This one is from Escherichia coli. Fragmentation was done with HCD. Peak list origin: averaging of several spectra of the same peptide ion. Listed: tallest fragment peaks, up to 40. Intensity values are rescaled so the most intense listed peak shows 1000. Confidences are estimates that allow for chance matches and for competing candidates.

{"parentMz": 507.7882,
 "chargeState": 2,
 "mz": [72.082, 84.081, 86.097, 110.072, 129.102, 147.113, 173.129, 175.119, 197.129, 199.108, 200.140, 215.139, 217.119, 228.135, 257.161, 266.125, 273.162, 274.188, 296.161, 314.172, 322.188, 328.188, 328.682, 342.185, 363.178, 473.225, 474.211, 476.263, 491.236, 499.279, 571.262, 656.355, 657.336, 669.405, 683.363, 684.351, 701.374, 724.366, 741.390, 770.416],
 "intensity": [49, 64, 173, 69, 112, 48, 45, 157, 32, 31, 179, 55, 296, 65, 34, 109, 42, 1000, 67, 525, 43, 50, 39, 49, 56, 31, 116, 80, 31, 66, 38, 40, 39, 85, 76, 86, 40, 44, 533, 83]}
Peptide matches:
  NILERDVR | very strong
Modified residues: none
Elemental formula: C42H75N15O14
Monoisotopic mass: 1013.5618 Da
Cleavages seen: 4 of 7
Stretches of unproven order: N1-I2, L3-E4, R5-D6
Matched peaks: 274.188 is y2; 741.390 is b6; 200.140 is a2; 86.097 is imm. L/I; 175.119 is y1; 770.416 is y6-NH3; 499.279 is precursor-NH3++; 228.135 is b2; 72.082 is imm. V; 724.366 is b6-NH3; 273.162 is y4++; 657.336 is y5-NH3; 257.161 is y2-NH3